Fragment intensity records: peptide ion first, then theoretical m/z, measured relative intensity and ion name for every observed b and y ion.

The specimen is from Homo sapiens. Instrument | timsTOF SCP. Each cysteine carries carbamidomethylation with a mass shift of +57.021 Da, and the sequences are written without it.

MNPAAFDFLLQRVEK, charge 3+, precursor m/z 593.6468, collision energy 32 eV
266.166: 120 (y4^2+)
375.224: 804 (y3)
485.218: 913 (b5)
574.327: 98 (y9^2+)
647.861: 554 (y10^2+)
659.383: 565 (y5)
702.858: 424 (b12^2+)
718.898: 663 (y12^2+)
747.313: 272 (b7)
767.425: 1000 (y13^2+)
772.468: 652 (y6)
885.552: 522 (y7)
1147.647: 598 (y9)

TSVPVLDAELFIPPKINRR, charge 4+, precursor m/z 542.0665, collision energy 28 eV
392.251: 346 (y6^2+)
440.777: 1000 (y7^2+)
445.263: 318 (y3)
497.319: 715 (y8^2+)
558.347: 61 (y4)
570.854: 206 (y9^2+)
627.396: 365 (y10^2+)
691.917: 187 (y11^2+)
712.388: 206 (b7)
727.436: 51 (y12^2+)
783.425: 93 (b8)
783.495: 107 (y6)
784.949: 313 (y13^2+)
841.491: 266 (y14^2+)
880.548: 89 (y7)
891.025: 290 (y15^2+)
912.467: 341 (b9)
939.552: 238 (y16^2+)
1032.602: 103 (y18^2+)
1140.700: 262 (y9)

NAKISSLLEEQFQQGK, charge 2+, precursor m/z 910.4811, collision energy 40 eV
314.182: 773 (b3)
332.193: 761 (y3)
427.266: 1000 (b4)
460.251: 739 (y4)
514.298: 386 (b5)
601.330: 773 (b6)
607.320: 761 (y5)
714.414: 511 (b7)
735.378: 102 (y6)
827.499: 966 (b8)
864.421: 841 (y7)
956.541: 602 (b9)
993.464: 102 (y8)
1085.584: 250 (b10)
1213.642: 500 (b11)
1219.632: 557 (y10)

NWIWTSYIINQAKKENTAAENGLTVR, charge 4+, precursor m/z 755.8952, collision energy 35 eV
273.174: 552 (y5^2+)
301.130: 865 (b2)
375.235: 948 (y3)
414.214: 417 (b3)
465.754: 729 (y9^2+)
488.319: 469 (y4)
516.278: 490 (y10^2+)
545.341: 688 (y5)
600.293: 1000 (b4)
659.383: 677 (y6)
765.915: 490 (y14^2+)
788.373: 271 (b6)
788.426: 573 (y7)
801.434: 510 (y15^2+)
809.922: 500 (b13^2+)
859.463: 781 (y8)
922.485: 688 (y17^2+)
979.027: 458 (y18^2+)
1035.569: 438 (y19^2+)
1160.616: 927 (y21^2+)

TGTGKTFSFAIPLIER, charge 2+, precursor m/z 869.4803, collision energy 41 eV
304.162: 302 (y2)
317.146: 546 (b4)
417.246: 538 (y3)
445.241: 849 (b5)
546.288: 504 (b6)
627.382: 1000 (y5)
693.357: 445 (b7)
740.466: 437 (y6)
780.389: 420 (b8)
811.504: 76 (y7)
927.457: 454 (b9)
958.572: 824 (y8)
998.494: 84 (b10)
1045.604: 277 (y9)
1192.672: 76 (y10)

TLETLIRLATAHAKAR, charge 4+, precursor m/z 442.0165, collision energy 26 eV
215.139: 307 (b2)
291.677: 288 (y5^2+)
327.196: 264 (y6^2+)
344.182: 313 (b3)
374.251: 957 (y3)
377.720: 325 (y7^2+)
445.288: 1000 (y4)
547.831: 362 (y10^2+)
582.347: 509 (y5)
604.373: 282 (y11^2+)
653.384: 454 (y6)
660.915: 472 (y12^2+)
711.439: 331 (y13^2+)
754.432: 61 (y7)
775.960: 215 (y14^2+)
825.469: 258 (y8)
1183.704: 55 (b11)

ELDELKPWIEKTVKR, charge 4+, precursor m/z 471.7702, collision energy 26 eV
303.214: 822 (y2)
358.161: 111 (b3)
402.282: 355 (y3)
503.330: 667 (y4)
530.319: 878 (y8^2+)
578.846: 967 (y9^2+)
631.425: 100 (y5)
642.893: 1000 (y10^2+)
699.435: 300 (y11^2+)
728.383: 600 (b6)
760.468: 967 (y6)
821.470: 556 (y13^2+)
873.552: 200 (y7)

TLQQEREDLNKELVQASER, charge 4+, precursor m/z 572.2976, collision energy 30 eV
462.231: 542 (y4)
590.289: 958 (y5)
678.349: 597 (b11^2+)
689.358: 1000 (y6)
802.442: 528 (y7)
931.484: 889 (y8)
1059.579: 403 (y9)

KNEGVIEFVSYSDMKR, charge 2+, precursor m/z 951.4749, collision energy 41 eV
434.254: 587 (y3)
528.278: 1000 (b5)
549.281: 1000 (y4)
641.362: 746 (b6)
770.404: 920 (b7)
799.377: 317 (y6)
1132.546: 762 (y9)
1261.588: 920 (y10)
1374.672: 762 (y11)

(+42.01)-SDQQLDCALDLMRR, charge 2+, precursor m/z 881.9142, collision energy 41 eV
373.135: 450 (b3)
501.194: 420 (b4)
575.345: 1000 (y4)
614.278: 620 (b5)
690.372: 210 (y5)
729.305: 450 (b6)
803.456: 440 (y6)
874.493: 230 (y7)
889.336: 340 (b7)

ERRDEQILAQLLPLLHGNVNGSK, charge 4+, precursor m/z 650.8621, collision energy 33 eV
343.664: 363 (b5^2+)
406.704: 594 (y8^2+)
407.694: 594 (b6^2+)
463.246: 488 (y9^2+)
464.236: 331 (b7^2+)
520.778: 69 (b8^2+)
556.296: 569 (b9^2+)
568.315: 294 (y11^2+)
618.321: 363 (y6)
620.326: 1000 (b10^2+)
675.342: 337 (y7)
676.868: 469 (b11^2+)
733.410: 275 (b12^2+)
781.936: 494 (b13^2+)
812.401: 181 (y8)
838.478: 500 (b14^2+)
895.020: 269 (b15^2+)
927.464: 262 (b7)
1135.622: 238 (y11)